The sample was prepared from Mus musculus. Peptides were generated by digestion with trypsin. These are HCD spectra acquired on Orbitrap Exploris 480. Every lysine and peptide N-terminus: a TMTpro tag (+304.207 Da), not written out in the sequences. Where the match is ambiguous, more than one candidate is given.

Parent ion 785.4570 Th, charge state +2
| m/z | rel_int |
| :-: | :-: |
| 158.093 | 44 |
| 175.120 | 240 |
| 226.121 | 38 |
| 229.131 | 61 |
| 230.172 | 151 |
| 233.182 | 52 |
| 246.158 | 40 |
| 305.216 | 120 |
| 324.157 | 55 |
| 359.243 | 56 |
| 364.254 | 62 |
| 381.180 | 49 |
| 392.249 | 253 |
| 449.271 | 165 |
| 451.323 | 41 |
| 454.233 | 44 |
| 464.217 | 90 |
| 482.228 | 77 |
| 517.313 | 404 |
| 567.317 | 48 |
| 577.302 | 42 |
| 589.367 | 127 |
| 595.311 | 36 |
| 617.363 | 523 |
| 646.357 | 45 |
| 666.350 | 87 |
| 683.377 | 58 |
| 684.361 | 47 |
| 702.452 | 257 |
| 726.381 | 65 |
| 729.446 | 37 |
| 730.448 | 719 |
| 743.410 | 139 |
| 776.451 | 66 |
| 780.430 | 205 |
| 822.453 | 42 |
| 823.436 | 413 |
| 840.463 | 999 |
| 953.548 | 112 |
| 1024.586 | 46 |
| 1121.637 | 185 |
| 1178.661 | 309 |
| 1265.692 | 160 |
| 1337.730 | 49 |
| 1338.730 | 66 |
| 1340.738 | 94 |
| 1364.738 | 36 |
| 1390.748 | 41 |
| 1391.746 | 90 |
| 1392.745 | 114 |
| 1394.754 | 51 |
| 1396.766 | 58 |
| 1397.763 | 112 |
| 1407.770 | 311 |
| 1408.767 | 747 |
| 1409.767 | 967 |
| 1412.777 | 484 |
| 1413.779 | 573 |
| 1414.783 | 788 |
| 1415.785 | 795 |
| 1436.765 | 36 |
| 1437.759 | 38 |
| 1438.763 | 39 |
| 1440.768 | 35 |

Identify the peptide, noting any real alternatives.
  SGPALPPEGTLAR, probability 99%

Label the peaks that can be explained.
y1-NH3 at 158.093, y1 at 175.120, internal GPA at 226.121, y2-NH3 at 229.131, y2 at 246.158, cleaved tag at 305.216, internal PPE at 324.157, y3 at 359.243, a1 at 364.254, internal PPEG at 381.180, b1 at 392.249, b2 at 449.271, internal PPEGT at 482.228, y5 at 517.313, a4 at 589.367, internal PPEGTL at 595.311, b4 at 617.363, y6 at 646.357, a5 at 702.452, y7-NH3 at 726.381, b5 at 730.448, y7 at 743.410, precursor-H2O++ at 776.451, y8-H2O at 822.453, y8-NH3 at 823.436, y8 at 840.463, y9 at 953.548, y10 at 1024.586, y11 at 1121.637, y12 at 1178.661

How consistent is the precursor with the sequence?
The error is +9.4 ppm, given a calculated m/z of 785.4496.

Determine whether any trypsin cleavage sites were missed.
No.